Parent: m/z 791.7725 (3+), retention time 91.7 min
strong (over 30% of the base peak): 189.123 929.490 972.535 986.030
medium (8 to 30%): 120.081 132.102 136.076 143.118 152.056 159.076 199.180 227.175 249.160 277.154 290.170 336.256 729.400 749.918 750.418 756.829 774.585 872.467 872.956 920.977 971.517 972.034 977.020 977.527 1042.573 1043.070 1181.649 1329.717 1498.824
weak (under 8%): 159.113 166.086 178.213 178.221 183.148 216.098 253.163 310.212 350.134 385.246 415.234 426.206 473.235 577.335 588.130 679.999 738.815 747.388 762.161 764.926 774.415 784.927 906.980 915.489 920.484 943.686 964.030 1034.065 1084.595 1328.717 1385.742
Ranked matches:
1) ILESDRKEPLFGISTGNLITGL | 0.99
Modified residues: none
Calculated monoisotopic mass: 2372.2951 Da
Mass error: +0.2 ppm
Cleavages seen: 12 of 21
Measured neutral mass: 2372.296 Da
Identified fragments: immonium F = 120.081; y1 = 132.102; internal TG = 159.076; y2 = 189.123; a2 = 199.180; b2 = 227.175; y3 = 290.170; y4-H2O = 385.246; internal PLFG = 415.234; b13²⁺ = 749.918; b13²⁺ M+1 = 750.418; b16²⁺ = 872.467; b17-H2O²⁺ = 920.484; b17-NH3²⁺ = 920.977; b17²⁺ = 929.490; b8 = 971.517; b18-H2O²⁺ = 977.020; b18-NH3²⁺ = 977.527; b18²⁺ = 986.030; b19-NH3²⁺ = 1034.065; b19²⁺ = 1042.573; b19²⁺ M+1 = 1043.070; b10 = 1181.649; b11 = 1328.717; b11 M+1 = 1329.717; b12 = 1385.742; b13 = 1498.824

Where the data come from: The sample derives from Homo sapiens. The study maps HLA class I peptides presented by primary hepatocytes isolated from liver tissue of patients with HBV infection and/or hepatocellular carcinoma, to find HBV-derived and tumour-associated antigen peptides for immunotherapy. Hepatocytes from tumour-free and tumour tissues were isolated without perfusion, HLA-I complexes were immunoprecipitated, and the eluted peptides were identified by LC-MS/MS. Conditions of this sample: extract: HLA-I bound peptides (immunoprecipitation). Take into account that no protease digestion was applied to these peptides. Acquisition: HCD on Orbitrap Fusion Lumos.